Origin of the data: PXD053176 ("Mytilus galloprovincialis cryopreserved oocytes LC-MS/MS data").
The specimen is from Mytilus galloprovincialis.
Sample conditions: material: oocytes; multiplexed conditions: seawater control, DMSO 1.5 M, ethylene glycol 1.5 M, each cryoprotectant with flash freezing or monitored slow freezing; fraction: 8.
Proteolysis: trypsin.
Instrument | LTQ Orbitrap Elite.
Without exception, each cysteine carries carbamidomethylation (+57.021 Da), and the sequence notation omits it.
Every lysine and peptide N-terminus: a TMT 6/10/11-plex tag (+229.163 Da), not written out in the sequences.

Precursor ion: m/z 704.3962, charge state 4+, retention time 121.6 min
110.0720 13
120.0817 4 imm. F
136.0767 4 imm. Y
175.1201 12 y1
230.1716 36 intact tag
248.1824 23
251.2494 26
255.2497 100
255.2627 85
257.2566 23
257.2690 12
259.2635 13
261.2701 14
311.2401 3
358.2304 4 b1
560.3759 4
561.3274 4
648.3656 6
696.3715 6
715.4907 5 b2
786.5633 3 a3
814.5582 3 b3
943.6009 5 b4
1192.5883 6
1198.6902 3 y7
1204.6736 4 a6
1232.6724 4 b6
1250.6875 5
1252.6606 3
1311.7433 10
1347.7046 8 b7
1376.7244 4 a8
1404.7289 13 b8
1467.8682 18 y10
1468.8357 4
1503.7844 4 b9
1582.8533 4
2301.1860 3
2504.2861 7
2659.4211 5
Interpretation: QKVECEN[Deamidated]GVLNEFKLYR
Chance of being right: 98%
Molecular formula: C117[13C]12H207N28[15N]3O36S | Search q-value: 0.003 | Protein match: Uncharacterized protein (MGAL_10B069471, A0A8B6C1E0) | Neutral mass: 2813.556 Da